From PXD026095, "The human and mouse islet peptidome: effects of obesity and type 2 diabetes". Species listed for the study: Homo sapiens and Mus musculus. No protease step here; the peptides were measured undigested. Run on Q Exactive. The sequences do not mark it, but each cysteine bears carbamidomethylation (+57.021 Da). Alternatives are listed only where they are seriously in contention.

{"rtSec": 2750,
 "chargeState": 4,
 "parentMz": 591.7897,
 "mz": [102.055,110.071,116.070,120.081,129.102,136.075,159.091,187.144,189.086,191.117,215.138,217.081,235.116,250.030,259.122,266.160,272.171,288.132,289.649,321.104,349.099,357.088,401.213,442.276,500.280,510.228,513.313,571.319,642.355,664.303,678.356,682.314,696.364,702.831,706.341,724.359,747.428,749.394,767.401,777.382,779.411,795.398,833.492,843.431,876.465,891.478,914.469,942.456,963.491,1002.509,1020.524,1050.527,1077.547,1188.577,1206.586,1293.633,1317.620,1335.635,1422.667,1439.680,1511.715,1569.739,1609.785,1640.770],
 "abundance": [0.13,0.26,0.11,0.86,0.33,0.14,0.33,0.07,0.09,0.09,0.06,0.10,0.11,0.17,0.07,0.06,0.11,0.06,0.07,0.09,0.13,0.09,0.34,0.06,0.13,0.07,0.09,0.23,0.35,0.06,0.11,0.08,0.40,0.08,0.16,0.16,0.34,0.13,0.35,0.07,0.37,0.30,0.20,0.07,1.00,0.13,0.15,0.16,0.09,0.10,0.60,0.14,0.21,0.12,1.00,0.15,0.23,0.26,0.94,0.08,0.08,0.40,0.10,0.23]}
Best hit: HKEDTLAFSEWGSPHAAVPRE, high
Modified residues: none | Molecular formula: C105H154N30O33 | Monoisotopic mass: 2363.1295 Da | Cleavages seen: 15 of 20 | Source protein: Pancreatic polypeptide prohormone (PPY, P01298) | Organism: Homo sapiens | Neutral mass: 2363.130 Da | Residues whose order the peaks leave open: H1-K2, E3-D4, T5-L6, P19-E21
Peak labels: {"y3": 401.21, "y4": 500.28, "y5": 571.32, "y6": 642.36, "y7": 779.41, "y8": 876.47, "y9": 963.49, "y10": 1020.52, "y11": 1206.59, "y12": 1335.64, "y13": 1422.67, "y14": 1569.74, "y15": 1640.77, "b2": 266.16, "b4": 510.23, "b6": 724.36, "b7": 795.40, "b8": 942.46, "y10-H2O": 1002.51, "y11-H2O": 1188.58, "y12-H2O": 1317.62, "y13-H2O(2+)": 702.83, "b6-H2O": 706.34, "b7-H2O": 777.38, "b11-NH3(2+)": 664.30, "a6": 696.36, "a7": 767.40, "a8": 914.47, "int. TL-CO": 187.14, "int. DT-CO": 189.09, "int. TL": 215.14, "int. DT": 217.08, "int. PH": 235.12, "immonium E": 102.06, "immonium H": 110.07, "immonium F": 120.08, "immonium W": 159.09}